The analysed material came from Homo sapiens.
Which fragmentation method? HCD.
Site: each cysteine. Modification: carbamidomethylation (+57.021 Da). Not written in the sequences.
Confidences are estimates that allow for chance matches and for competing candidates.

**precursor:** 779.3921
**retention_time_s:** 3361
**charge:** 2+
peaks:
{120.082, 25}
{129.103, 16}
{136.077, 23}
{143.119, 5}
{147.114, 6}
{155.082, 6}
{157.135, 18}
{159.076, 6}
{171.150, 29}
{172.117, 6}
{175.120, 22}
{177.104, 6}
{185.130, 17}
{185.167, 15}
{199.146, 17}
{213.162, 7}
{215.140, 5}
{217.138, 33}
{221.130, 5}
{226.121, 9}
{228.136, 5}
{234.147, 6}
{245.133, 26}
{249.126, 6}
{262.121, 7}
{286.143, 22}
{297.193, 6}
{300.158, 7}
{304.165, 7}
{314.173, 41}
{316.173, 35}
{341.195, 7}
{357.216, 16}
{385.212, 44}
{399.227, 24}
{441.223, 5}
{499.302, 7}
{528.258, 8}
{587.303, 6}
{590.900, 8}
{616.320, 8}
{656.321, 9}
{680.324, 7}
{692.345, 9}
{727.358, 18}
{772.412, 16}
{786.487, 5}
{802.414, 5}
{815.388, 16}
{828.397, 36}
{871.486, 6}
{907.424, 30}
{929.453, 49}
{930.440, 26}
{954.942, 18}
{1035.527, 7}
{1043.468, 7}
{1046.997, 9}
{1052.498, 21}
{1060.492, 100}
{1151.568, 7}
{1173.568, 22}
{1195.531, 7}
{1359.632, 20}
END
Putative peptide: VVDAIMTTAQSHQ[+0.9840]R (confidence 99%)
Elemental formula: C64H108N20O23S | Monoisotopic mass: 1556.7617 Da | Bond coverage: 12 of 13 | Protein match: ATP-dependent 6-phosphofructokinase, platelet type (PFKP, Q01813) | Organism: Homo sapiens | Precursor neutral mass: 1556.770 Da
Annotated peaks: {"157.135": "internal-AI-CO", "171.150": "a2", "175.120": "y1", "185.130": "internal-AI", "199.146": "b2", "217.138": "internal-IM-CO", "245.133": "internal-IM", "286.143": "internal-VDA", "300.158": "internal-DAI", "304.165": "y2", "314.173": "b3", "316.173": "internal-AIM", "357.216": "a4", "385.212": "b4", "399.227": "internal-VDAI", "441.223": "y3", "528.258": "y4", "656.321": "y5", "680.324": "y12^2+", "692.345": "b13^2+", "727.358": "y6", "828.397": "y7", "929.453": "y8", "1043.468": "y9-NH3", "1060.492": "y9", "1173.568": "y10", "1359.632": "y12"}